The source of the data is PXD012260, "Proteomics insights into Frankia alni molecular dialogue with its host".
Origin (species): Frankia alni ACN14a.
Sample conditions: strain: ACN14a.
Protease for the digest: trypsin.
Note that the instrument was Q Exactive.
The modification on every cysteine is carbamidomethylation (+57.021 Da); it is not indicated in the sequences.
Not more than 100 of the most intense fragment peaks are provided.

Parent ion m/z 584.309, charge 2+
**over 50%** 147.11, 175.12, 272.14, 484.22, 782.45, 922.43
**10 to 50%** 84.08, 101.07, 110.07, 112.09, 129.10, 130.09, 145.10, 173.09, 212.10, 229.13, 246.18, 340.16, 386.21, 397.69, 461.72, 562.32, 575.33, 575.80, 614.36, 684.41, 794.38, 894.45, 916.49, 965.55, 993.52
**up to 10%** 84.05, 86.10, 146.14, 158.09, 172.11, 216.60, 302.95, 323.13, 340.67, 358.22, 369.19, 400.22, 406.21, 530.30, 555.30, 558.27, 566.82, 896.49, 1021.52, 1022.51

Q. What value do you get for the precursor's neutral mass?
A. (m/z − 1.00728) × 2 = 1166.603 Da.

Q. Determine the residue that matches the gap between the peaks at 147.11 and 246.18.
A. The gap equals 99.07 and corresponds to valine (V), which has a residue mass of 99.07.

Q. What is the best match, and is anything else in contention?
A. RDPDVPNQVK, probability 99%

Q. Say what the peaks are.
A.
  84.05 Q-NH3 immonium
  84.08 K-NH3 immonium
  101.07 Q immonium
  112.09 R-NH3 immonium
  129.10 y1-H2O+
  130.09 y1-NH3+
  147.11 y1+
  212.10 int(PN)
  246.18 y2+
  272.14 b2+
  340.16 int(PNQ)
  340.67 b6++
  369.19 b3+
  397.69 b7++
  400.22 y7++
  461.72 b8++
  484.22 b4+
  575.80 precursor-NH3++
  684.41 y6+
  794.38 b7+
  894.45 a8+
  896.49 y8+
  922.43 b8+
  1021.52 b9+

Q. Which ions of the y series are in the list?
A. y1, y2, y6, y7 and y8.

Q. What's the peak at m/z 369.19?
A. m/z 369.19 corresponds to b3+, i.e. the first 3 residues (RDP), charge 1+.

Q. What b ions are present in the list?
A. b2, b3, b4, b6, b7, b8 and b9.

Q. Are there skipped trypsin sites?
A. 1; cleavage was missed after R1.